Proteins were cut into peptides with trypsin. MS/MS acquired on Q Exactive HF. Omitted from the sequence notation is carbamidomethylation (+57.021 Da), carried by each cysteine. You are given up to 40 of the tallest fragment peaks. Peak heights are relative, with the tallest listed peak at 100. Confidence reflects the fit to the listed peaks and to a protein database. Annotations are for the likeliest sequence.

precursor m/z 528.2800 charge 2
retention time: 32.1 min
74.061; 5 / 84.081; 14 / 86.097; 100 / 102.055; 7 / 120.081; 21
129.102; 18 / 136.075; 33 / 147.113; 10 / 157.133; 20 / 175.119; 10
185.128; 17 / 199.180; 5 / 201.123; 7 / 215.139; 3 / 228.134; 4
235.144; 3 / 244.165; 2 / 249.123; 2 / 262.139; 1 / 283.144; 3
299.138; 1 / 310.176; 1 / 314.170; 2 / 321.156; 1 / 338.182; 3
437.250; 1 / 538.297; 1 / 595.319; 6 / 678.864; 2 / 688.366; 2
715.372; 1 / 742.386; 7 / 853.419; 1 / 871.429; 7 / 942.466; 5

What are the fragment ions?
imm. T at 74.061, imm. L/I at 86.097, imm. E at 102.055, imm. F at 120.081, imm. Y at 136.075, a2 at 157.133, y1 at 175.119, b2 at 185.128, internal-TV at 201.123, b3 at 314.170, y2-NH3 at 321.156, y2 at 338.182, y3 at 437.250, y4 at 538.297, y5 at 595.319, y6 at 742.386, y7-H2O at 853.419, y7 at 871.429, y8 at 942.466

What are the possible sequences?
IAEFGTVYR
Posterior probability: 99%
Alternative assignments: n/a

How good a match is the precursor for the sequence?
Theoretical m/z = 528.2796, thus error = +0.7 ppm.

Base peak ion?
Ion: imm. L/I. m/z: 86.097. Corresponds to the immonium ion of leucine or isoleucine.

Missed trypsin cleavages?
The peptide contains none.